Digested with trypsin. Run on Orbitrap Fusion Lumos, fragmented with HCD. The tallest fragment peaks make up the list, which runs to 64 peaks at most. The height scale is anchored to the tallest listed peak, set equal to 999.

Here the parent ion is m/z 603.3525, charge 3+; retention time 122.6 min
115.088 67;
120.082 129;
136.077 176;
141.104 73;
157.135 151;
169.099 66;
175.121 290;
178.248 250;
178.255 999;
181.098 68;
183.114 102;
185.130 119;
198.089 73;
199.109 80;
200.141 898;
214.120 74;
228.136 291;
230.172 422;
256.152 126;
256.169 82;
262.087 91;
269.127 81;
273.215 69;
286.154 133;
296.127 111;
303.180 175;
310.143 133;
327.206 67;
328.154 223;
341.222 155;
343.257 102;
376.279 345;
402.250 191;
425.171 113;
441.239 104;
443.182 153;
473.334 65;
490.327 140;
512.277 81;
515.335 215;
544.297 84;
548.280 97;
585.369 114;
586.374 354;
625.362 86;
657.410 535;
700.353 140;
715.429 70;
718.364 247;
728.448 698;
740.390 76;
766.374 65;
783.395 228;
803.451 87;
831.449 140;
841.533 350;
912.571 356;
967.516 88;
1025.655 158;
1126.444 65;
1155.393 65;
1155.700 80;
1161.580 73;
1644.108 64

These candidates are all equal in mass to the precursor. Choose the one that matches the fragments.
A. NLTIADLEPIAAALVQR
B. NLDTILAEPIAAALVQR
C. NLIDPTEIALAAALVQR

It's C: NLIDPTEIALAAALVQR.

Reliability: 0.99
Peak identities:
  200.141 a2
  728.448 y7
  657.410 y6
  912.571 y9
  586.374 y5
  841.533 y8
  228.136 b2
  175.121 y1
  783.395 b7
  328.154 internal PTE
  515.335 y4
  402.250 y3
  303.180 y2
  1025.655 y10
  341.222 b3
  443.182 internal DPTE
  157.135 internal IA-CO
  310.143 internal PTE-H2O
  286.154 y2-NH3
  185.130 internal IA
  441.239 internal PTEI
  967.516 b9
  625.362 internal PTEIAL
  256.169 internal ALA
  512.277 internal PTEIA
  199.109 internal PT
  214.120 internal AAA
  181.098 internal PT-H2O
  327.206 internal ALAA
  766.374 b7-NH3